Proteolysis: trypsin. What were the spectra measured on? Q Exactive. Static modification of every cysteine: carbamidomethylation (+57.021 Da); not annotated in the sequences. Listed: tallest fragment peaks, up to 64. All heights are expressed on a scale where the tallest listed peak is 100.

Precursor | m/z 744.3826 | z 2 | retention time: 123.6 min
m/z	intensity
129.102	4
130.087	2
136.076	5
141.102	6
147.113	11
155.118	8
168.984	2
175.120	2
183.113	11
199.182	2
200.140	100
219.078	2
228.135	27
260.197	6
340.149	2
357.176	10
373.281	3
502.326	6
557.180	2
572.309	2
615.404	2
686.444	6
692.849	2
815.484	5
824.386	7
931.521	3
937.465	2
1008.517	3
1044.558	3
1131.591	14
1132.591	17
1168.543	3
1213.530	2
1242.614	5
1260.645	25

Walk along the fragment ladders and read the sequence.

The neutral mass calculated from the precursor m/z 744.3826 and charge 2+ is 1486.751 Da.

y series, C-terminal end first, starting from the mass of water plus a proton (19.018):
y1 147.113: +128.095 = K
y2 260.197: +113.084 = L/I
y3 373.281: +113.084 = L/I
y4 502.326: +129.045 = E
y5 615.404: +113.078 = L/I
y6 686.444: +71.040 = A
y7 815.484: +129.040 = E
y9 1044.558: +229.074 = possibly D + N
y10 1131.591: +87.033 = S
y11 1260.645: +129.054 = E
From the end of the y ladder to the whole peptide (MH+): 227.11 = possibly L/I + N, or Q + V

Stepping through the b ions from the N-terminus, beginning from a proton (1.007):
b2 228.135: +227.128 = possibly A + R, or L/I + N, or Q + V
b3 357.176: +129.041 = E

So far the sequence reads [227.128]ES[229.074]EALELLK, with masses in place of the unread parts. I and L are not distinguished.

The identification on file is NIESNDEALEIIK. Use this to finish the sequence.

227.128 = NI (calculated 227.127)
229.074 = ND (calculated 229.070)
Whole peptide: calculated 1486.752 Da, measured 1486.751.

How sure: very high, 99%
Matched peaks: 129.102 = y1-H2O; 130.087 = y1-NH3; 147.113 = y1; 200.140 = a2; 228.135 = b2; 260.197 = y2; 340.149 = b3-NH3; 357.176 = b3; 373.281 = y3; 502.326 = y4; 615.404 = y5; 686.444 = y6; 815.484 = y7; 1044.558 = y9; 1131.591 = y10; 1132.591 = y10 isotope; 1242.614 = y11-H2O; 1260.645 = y11